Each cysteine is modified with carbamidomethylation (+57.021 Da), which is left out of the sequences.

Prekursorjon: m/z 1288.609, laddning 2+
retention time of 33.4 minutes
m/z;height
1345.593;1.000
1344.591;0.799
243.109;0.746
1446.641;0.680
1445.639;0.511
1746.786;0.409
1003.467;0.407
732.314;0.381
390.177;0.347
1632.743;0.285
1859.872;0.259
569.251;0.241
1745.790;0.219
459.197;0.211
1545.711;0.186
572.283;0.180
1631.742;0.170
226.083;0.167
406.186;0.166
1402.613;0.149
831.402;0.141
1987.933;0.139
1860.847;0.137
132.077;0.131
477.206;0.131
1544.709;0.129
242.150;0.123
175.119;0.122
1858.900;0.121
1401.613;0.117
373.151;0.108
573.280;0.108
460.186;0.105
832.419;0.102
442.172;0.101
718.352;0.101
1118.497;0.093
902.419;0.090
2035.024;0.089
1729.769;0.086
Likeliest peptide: NQFSLQLNSVTPEDTAVYYCAR (0.99)
PTMs: only the fixed ones
From protein: Immunoglobulin heavy variable 6-1 (IGHV6-1, A0A0B4J1U7)
Location: 100-121
Organism: Homo sapiens
Order not shown by the fragments: N1-Q2, L5-Q6, P12-E13, A16-V17, C20-A21
Annotated peaks:
* 175.119 = y1
* 226.083 = b2-NH3
* 242.150 = internal LQ
* 243.109 = b2
* 373.151 = b3-NH3
* 390.177 = b3
* 406.186 = y3
* 459.197 = b4-H2O
* 460.186 = b4-NH3
* 477.206 = b4
* 569.251 = y4
* 572.283 = b5-H2O
* 718.352 = b6
* 732.314 = y5
* 902.419 = y7
* 1003.467 = y8
* 1118.497 = y9
* 1344.591 = y11
* 1345.593 = y11 M+1
* 1445.639 = y12
* 1446.641 = y12 M+1
* 1544.709 = y13
* 1545.711 = y13 M+1
* 1631.742 = y14
* 1632.743 = y14 M+1
* 1745.790 = y15
* 1746.786 = y15 M+1

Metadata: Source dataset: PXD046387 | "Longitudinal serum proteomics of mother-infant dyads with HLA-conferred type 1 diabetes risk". The material is from Homo sapiens. Serum diluted in 8 M urea, reduced (DTT), alkylated (IAA), trypsin digested, SepPak desalted; 500 ng on EASY-nLC 1200 with 40 cm C18 column, Q Exactive HF, data-dependent top-15 HCD. Conditions of this sample: material: cord blood serum; clinical group: HLA-conferred type 1 diabetes risk; time: birth. Protease: trypsin. Mass spectrometer Q Exactive HF, fragmentation HCD.